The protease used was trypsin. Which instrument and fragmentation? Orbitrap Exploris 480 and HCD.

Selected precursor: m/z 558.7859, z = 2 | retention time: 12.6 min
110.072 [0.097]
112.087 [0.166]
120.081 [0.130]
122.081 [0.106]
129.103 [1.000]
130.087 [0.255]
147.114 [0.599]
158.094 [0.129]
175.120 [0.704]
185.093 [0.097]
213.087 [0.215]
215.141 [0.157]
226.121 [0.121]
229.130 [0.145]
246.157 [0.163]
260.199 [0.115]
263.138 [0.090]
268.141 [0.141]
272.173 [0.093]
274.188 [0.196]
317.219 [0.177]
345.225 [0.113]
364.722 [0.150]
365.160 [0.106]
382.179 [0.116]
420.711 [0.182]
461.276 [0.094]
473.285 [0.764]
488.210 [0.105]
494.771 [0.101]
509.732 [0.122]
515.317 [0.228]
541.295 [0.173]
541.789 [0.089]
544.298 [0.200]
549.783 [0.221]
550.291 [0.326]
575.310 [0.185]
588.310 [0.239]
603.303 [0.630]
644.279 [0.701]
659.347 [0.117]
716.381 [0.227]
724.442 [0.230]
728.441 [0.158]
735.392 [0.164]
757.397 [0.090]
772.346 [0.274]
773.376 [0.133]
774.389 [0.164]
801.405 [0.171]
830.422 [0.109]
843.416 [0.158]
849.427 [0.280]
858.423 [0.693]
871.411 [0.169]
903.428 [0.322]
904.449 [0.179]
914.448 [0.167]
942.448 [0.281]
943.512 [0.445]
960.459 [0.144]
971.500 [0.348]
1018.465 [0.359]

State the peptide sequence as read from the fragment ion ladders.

Neutral mass 1115.557 Da (precursor m/z 558.7859, 2+).

y ladder from the C-terminus, baseline water + proton = 19.018:
y1 175.120: +156.102 = R
y2 246.157: +71.037 = A
y3 345.225: +99.068 = V
y4 473.285: +128.060 = Q
y5 588.310: +115.025 = D
y7 849.427: +261.117 = a gap (could be F + N, in either order)
Intact peptide (MH+) less the final y ion: 267.14 = a gap, not read here

The b ions, taken from the N-terminus, build up from a proton (1.007):
b? 268.141: +267.134 = a gap, not read here
b? 382.179: +114.038 = N
b? 644.279: +262.100 = a gap (could be D + F, or M + M, in either order)
b? 772.346: +128.067 = Q
b? 871.411: +99.065 = V
b? 942.448: +71.037 = A
Taking water and the last b ion from MH+ leaves 156.11 = R

Across the two ladders, b 382.179 to the complement of y 588.310: 147.08 = F

What the steps support is [267.134]NFDQVAR; they leave the rest open.

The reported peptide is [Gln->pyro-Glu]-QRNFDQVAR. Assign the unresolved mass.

267.134 = [Gln->pyro-Glu]-QR (calculated 267.133)
Its calculated mass is 1115.547 Da, and the precursor gives 1115.557.

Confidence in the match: very strong, 99%
Ions assigned:
- y1, 175.120
- y2, 246.157
- y3, 345.225
- y4, 473.285
- y5, 588.310
- y7, 849.427
- b2, 268.141
- b3, 382.179
- b5, 644.279
- b6, 772.346
- b7, 871.411
- b8, 942.448
- y1-17, 158.094
- y2-17, 229.130
- b3-17, 365.160
- a7, 843.416
- a8, 914.448
- prec-18^2+, 549.783
- immonium R-17, 112.087
- immonium F, 120.081
Likely interfering peptide: GRGGAGFPTGLK/2 at m/z 559.31, with y1 147.114, y2 260.199, y3 317.219, y5 515.317, b7 603.303, b9 801.405, b10 858.423